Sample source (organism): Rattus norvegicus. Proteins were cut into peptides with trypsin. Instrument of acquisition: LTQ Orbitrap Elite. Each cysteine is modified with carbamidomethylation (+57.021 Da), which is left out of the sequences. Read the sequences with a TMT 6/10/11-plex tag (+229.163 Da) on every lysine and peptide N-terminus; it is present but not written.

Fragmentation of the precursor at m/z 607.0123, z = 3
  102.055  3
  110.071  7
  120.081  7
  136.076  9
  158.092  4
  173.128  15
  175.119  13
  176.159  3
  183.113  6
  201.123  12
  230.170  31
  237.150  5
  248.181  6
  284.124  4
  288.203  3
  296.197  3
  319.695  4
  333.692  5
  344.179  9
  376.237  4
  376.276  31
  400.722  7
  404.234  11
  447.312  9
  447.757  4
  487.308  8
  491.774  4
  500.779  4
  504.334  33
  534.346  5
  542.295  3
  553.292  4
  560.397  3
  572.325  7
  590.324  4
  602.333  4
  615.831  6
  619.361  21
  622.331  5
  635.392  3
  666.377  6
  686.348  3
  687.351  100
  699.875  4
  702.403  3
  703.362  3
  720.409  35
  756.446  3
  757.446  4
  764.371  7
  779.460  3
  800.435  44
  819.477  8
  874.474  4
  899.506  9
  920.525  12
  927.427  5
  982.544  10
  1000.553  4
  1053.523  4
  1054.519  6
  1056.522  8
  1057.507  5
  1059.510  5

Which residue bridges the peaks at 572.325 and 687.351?
A residue mass of 115.027, that of aspartate (D), matches the observed gap of 115.026.

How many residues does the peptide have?
Residues: 13.

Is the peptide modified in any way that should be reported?
No, none to report.

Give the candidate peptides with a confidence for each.
SSPADLVTVTDQK
Match confidence: firm, 99%

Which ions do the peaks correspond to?
376.276	y1
504.334	y2
619.361	y3
720.409	y4
819.477	y5
920.525	y6
404.234	b2
572.325	b4
687.351	b5
800.435	b6
899.506	b7
1000.553	b8
487.308	y2-NH3
602.333	y3-NH3
702.403	y4-H2O
982.544	b8-H2O
376.237	a2
173.128	VT-CO internal
183.113	VT-H2O internal
201.123	VT internal
284.124	PAD internal
230.170	intact tag

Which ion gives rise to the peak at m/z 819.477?
At m/z 819.477: y5, corresponding to the last 5 residues (VTDQK), charge 1+.

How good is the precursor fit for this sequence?
The mass error is +0.6 ppm, as the calculated m/z is 607.0120.

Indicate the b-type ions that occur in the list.
b2, b4, b5, b6, b7 and b8.